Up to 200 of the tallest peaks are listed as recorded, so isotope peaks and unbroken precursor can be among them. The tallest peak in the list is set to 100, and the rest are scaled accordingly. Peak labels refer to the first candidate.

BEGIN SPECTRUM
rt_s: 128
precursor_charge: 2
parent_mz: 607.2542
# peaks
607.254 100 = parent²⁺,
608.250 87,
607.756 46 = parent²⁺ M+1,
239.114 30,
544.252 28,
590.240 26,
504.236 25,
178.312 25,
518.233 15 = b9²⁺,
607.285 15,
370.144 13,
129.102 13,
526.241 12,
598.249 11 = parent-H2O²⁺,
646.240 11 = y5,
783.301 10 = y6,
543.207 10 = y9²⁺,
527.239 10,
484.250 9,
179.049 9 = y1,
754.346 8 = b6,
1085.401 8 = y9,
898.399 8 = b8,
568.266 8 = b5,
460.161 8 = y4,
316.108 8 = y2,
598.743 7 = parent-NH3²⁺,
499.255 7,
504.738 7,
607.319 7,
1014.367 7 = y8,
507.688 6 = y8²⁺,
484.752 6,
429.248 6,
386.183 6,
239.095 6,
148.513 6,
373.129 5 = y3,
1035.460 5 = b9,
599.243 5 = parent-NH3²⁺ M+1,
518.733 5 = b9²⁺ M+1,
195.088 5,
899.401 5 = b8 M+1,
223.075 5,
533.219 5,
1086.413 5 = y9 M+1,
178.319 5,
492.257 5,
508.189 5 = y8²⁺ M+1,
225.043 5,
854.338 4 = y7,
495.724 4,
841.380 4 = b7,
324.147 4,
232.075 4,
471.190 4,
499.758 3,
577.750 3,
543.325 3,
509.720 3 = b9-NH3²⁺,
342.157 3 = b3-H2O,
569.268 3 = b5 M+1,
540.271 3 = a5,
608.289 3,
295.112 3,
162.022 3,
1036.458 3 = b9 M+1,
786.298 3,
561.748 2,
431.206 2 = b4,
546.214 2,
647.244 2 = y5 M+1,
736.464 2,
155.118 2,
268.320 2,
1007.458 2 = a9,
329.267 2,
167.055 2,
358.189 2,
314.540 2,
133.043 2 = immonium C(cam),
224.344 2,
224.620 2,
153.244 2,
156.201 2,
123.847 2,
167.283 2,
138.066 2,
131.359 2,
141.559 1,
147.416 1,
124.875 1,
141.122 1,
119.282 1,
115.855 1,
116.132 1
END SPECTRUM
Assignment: KAC[Carbamidomethyl]AHWSGHC[Carbamidomethyl] [99%]
Mods: carbamidomethylation on C3 and carbamidomethylation on C10
Mass error: +1.8 ppm
Bonds covered: 9 of 9
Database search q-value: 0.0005
From protein: Uromodulin (UMOD, P07911)
Species: Homo sapiens
Observed mass: 1212.494 Da

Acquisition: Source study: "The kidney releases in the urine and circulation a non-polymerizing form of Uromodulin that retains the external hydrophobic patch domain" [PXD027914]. The analysed material came from Homo sapiens. Proteins were digested with trypsin. The method of fragmentation was HCD.